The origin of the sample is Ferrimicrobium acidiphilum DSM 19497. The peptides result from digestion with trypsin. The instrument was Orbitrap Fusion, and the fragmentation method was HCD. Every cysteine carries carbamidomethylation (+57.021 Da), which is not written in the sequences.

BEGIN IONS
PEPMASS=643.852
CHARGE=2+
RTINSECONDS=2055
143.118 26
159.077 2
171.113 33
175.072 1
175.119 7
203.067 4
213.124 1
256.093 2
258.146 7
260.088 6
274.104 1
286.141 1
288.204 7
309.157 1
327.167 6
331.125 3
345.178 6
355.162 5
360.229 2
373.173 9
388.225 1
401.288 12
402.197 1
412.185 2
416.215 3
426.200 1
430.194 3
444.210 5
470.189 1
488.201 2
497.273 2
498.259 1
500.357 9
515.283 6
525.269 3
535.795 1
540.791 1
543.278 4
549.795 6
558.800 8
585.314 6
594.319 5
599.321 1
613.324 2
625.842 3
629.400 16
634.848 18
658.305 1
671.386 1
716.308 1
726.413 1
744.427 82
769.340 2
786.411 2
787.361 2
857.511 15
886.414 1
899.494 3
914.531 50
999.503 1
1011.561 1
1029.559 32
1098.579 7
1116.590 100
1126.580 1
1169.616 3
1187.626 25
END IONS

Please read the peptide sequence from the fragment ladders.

The 2+ precursor ion, m/z 643.852, has neutral mass 1285.689 Da.

y-ion ladder, read starting at the C-terminus, from H2O plus a proton (19.018):
y1 175.119: +156.101 = R
y2 288.204: +113.085 = L/I
y3 401.288: +113.084 = L/I
y4 500.357: +99.069 = V
y5 629.400: +129.043 = E
y6 744.427: +115.027 = D
y7 857.511: +113.084 = L/I
y8 914.531: +57.020 = G
y9 1029.559: +115.028 = D
y10 1116.590: +87.031 = S
y11 1187.626: +71.036 = A
From the final y ion to the whole peptide (MH+): 99.07 = V

For the b series, read from the N-terminus and start from a proton (1.007):
b2 171.113: +170.106 = a gap that fits A + V, or G + L/I (order open)
b3 258.146: +87.033 = S
b4 373.173: +115.027 = D
b5 430.194: +57.021 = G
b6 543.278: +113.084 = L/I
b7 658.305: +115.027 = D
b9 886.414: +228.109 = a gap that fits D + L/I, or E + V, or M + P (order open)
b10 999.503: +113.089 = L/I
From the last b ion up to MH+ less water: 269.18 = a gap that fits L/I + R (order open)

The matched sequence, VASDGIDEVLLR, has a theoretical mass of 1285.688 Da. The mass differences alone cannot distinguish L from I.

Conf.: 99%
Peak annotations: 143.118 is a2 | 159.077 is internal AS | 171.113 is b2 | 175.072 is internal SD-CO | 175.119 is y1 | 203.067 is internal SD | 256.093 is internal ASD-H2O | 258.146 is b3 | 260.088 is internal SDG | 274.104 is internal ASD | 286.141 is internal DGI | 288.204 is y2 | 331.125 is internal ASDG | 345.178 is a4 | 355.162 is b4-H2O | 373.173 is b4 | 401.288 is y3 | 402.197 is a5 | 412.185 is b5-H2O | 430.194 is b5 | 500.357 is y4 | 515.283 is y9^2 | 525.269 is b6-H2O | 543.278 is b6 | 549.795 is y10-H2O^2 | 558.800 is y10^2 | 585.314 is y11-H2O^2 | 594.319 is y11^2 | 629.400 is y5 | 634.848 is parent-H2O^2 | 658.305 is b7 | 726.413 is y6-H2O | 744.427 is y6 | 769.340 is b8-H2O | 857.511 is y7 | 886.414 is b9 | 914.531 is y8 | 999.503 is b10 | 1029.559 is y9 | 1098.579 is y10-H2O | 1116.590 is y10 | 1169.616 is y11-H2O | 1187.626 is y11